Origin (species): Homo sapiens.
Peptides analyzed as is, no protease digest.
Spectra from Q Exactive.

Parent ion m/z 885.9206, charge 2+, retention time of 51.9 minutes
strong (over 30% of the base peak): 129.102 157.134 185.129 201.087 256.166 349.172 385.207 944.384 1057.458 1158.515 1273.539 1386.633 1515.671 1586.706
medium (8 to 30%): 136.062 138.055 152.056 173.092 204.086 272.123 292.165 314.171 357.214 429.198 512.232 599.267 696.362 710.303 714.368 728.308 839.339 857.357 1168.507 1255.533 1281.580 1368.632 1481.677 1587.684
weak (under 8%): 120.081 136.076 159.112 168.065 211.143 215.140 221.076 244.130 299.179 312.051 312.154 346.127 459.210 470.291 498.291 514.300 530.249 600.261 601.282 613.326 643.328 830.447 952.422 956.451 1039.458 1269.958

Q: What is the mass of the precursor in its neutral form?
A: The calculation (m/z − 1.00728) × 2 returns 1769.827 Da.

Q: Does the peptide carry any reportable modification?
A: The answer is no.

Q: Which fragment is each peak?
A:
- imm. Y, 136.076
- a2, 157.134
- internal AE-CO, 173.092
- b2, 185.129
- internal AE, 201.087
- internal TL, 215.140
- y2, 221.076
- internal KD, 244.130
- b3, 256.166
- internal YK, 292.165
- internal IAE, 314.171
- internal SEE, 346.127
- y3, 349.172
- a4, 357.214
- b4, 385.207
- internal AELD, 429.198
- internal ELDT, 459.210
- b5, 498.291
- y4, 512.232
- y5, 599.267
- b6, 613.326
- b7-H2O, 696.362
- y6-H2O, 710.303
- b7, 714.368
- y6, 728.308
- y7-H2O, 839.339
- y7, 857.357
- y8, 944.384
- y9-H2O, 1039.458
- y9, 1057.458
- y10, 1158.515
- y11-H2O, 1255.533
- y11, 1273.539
- y12, 1386.633
- y13, 1515.671
- y14, 1586.706

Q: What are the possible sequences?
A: AIAELDTLSEESYKDS (secure)

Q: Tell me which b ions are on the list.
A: b2, b3, b4, b5, b6 and b7.

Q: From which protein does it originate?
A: 14-3-3 protein epsilon (YWHAE, P62258), residues 202 to 217 (other genes whose proteins hold it: 1).

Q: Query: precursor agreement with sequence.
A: The deviation from the calculated m/z of 885.9176 is +3.4 ppm.

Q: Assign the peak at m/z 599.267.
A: m/z 599.267 represents y5, namely the last 5 residues (SYKDS), charge 1+.